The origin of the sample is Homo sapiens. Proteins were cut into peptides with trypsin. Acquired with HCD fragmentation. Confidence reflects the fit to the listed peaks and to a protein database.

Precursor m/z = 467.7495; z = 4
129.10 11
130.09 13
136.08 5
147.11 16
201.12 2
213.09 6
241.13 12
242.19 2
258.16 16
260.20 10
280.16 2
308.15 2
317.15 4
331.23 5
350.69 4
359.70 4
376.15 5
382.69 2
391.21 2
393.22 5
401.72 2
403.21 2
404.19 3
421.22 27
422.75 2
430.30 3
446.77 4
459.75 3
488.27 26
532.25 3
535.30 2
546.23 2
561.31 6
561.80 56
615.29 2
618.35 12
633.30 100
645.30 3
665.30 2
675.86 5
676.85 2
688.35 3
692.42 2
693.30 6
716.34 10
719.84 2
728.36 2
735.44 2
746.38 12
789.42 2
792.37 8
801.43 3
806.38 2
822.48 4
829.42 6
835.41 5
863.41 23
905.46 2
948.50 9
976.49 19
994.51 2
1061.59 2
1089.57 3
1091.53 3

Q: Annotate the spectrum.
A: 147.11 (y1+), 260.20 (y2+), 331.23 (y3+), 430.30 (y4+), 422.75 (y7++), 488.27 (y8++), 561.80 (y9++), 618.35 (y10++), 675.86 (y11++), 258.16 (b2+), 421.22 (b3+), 633.30 (b5+), 317.15 (b5++), 746.38 (b6+), 719.84 (b11++), 129.10 (y1-H2O+), 130.09 (y1-NH3+), 242.19 (y2-H2O+), 241.13 (b2-NH3+), 403.21 (b3-H2O+), 404.19 (b3-NH3+), 615.29 (b5-H2O+), 308.15 (b5-H2O++), 393.22 (a3+), 213.09 (int PD), 376.15 (int YPD), 532.25 (int RYPD), 546.23 (int MREE), 136.08 (Y immonium)

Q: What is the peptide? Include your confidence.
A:
1. TRYPDIFMREEVALK (prob. 0.99)

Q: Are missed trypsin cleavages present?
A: 2 found, after R2 and R9.

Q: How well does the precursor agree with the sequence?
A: Expected m/z 467.7488; deviation +1.4 ppm.